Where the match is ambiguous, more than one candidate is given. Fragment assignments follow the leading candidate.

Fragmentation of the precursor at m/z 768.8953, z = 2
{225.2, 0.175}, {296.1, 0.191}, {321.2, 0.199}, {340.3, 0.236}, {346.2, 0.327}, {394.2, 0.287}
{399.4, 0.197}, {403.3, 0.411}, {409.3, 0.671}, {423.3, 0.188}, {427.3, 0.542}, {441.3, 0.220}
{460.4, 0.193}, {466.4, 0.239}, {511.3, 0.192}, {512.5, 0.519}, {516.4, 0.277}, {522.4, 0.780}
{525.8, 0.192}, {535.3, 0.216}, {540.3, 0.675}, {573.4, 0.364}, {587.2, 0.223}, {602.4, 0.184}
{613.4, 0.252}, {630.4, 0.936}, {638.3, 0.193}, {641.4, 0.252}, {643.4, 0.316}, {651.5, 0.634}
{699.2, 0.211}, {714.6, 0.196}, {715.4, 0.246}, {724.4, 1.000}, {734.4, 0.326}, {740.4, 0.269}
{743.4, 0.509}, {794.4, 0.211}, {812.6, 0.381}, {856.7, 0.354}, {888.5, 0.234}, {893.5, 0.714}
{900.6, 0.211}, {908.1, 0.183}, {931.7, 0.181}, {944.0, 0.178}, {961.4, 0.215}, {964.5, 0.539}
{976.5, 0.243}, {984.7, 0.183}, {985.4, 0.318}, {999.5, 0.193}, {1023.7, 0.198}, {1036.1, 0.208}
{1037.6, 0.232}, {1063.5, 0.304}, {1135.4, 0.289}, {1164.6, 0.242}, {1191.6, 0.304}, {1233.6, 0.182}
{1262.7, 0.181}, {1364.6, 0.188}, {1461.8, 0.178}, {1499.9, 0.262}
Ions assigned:
m/z 346.2: y3 +AQK
m/z 403.3: y4 +G
m/z 516.4: y5 +I
m/z 630.4: y6 +N
m/z 743.4: y7 +L
m/z 856.7: y8 +L
m/z 984.7: y9 +Q
m/z 794.4: b6
m/z 1191.6: b10
m/z 1262.7: b11 +A
m/z 535.3: b4-H2O
Peptide: MYEEQLLNIGAQK [0.99]
Modified residues: none; Bonds covered: 8 of 12; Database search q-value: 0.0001; Source protein: Snf7 family protein (CGC20_27980, A0A3Q8IJN8); Residues the ladder does not order: M1-E4, Q12-K13

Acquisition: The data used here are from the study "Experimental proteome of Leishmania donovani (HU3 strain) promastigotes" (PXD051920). Source organism: Leishmania donovani. Mid-log promastigotes lysed in SDS/urea buffer; S-Trap trypsin digestion or short-run SDS-PAGE in-gel digestion with trypsin or chymotrypsin; C18 desalting; nanoLC (180 min gradient, C18) on LTQ-Orbitrap Velos Pro, top-20 DDA with dynamic exclusion. Conditions of this sample: strain: HU3; material: promastigote cells; time: mid-logarithmic growth phase; medium: RPMI with 10% fetal bovine serum and hemin. Digestion was done with trypsin. Spectra were acquired on LTQ Orbitrap Velos. Fragment tolerance: 0.5 m/z.